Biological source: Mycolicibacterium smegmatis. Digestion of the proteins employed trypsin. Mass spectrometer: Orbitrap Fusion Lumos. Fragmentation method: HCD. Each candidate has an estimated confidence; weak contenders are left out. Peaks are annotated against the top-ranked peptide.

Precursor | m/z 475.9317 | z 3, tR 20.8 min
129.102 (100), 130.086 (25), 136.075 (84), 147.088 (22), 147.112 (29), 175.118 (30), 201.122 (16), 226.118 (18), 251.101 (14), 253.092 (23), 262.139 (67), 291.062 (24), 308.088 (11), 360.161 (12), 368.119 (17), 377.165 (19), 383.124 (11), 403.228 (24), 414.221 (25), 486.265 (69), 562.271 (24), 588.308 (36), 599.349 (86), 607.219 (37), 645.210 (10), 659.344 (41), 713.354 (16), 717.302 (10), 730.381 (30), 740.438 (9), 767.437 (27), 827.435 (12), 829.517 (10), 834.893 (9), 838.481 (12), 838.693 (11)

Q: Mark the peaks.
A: 175.118 (y1), 403.228 (y3), 588.308 (y5), 659.344 (y6), 730.381 (y7), 827.435 (y8), 414.221 (y8^2), 486.265 (b4), 599.349 (b5), 767.437 (b7), 838.481 (b8), 713.354 (y7-17)

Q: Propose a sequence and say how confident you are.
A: VRTEIPAANAVER (prob. 99%)

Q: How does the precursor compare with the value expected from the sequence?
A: Expected m/z 475.9318; deviation -0.2 ppm.

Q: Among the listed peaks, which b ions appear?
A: b4, b5, b7 and b8.